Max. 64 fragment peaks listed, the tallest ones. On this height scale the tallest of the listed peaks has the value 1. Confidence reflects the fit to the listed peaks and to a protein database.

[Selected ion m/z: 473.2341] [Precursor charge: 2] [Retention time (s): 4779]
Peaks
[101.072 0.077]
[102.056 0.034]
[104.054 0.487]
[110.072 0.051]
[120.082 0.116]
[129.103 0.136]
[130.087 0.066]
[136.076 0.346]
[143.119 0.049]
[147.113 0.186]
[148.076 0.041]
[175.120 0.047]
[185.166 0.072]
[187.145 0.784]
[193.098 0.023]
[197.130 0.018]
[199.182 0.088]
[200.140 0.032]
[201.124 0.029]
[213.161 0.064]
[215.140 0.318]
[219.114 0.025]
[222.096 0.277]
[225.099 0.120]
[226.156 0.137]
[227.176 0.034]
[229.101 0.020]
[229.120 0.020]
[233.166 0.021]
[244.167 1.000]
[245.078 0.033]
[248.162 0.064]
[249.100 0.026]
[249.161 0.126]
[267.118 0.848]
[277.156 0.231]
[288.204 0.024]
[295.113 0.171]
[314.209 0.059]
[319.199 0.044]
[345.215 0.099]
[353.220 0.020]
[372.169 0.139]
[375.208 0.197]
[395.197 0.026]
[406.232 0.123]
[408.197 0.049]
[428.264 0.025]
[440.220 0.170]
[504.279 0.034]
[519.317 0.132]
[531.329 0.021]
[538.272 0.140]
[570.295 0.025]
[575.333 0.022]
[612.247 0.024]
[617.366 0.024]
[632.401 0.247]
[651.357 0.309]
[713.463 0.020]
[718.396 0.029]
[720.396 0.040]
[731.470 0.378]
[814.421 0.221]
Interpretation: MYLYMPK (confidence 99%)
Modified residues: none; Theoretical neutral mass: 944.4500 Da; Precursor error: +3.9 ppm; Source protein: Epidermal retinol dehydrogenase 2 (SDR16C5, Q8N3Y7); Position in protein: 263-269; Organism: Homo sapiens; Measured neutral mass: 944.454 Da
Fragment ions:
147.113,y1
244.167,y2
375.208,y3
538.272,y4
651.357,y5
814.421,y6
295.113,b2
408.197,b3
129.103,y1-H2O
130.087,y1-NH3
226.156,y2-H2O
267.118,a2
229.101,internal MP
249.161,internal YL-CO
277.156,internal YL
440.220,internal YLY
104.054,imm M
136.076,imm Y
Likely co-fragmented peptide: TLVLLSATK, charge 2, m/z 473.30; its peaks: b2 215.140, y2 248.162, b3 314.209, y3 319.199, y4 406.232, y5 519.317, y6 632.401, y7 731.470

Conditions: This sample is of Homo sapiens origin. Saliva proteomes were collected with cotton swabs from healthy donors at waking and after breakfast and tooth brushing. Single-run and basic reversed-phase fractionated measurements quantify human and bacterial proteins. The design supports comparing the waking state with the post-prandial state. The sample: material: saliva; clinical group: healthy. Digestion: trypsin. Fragmentation was done with HCD.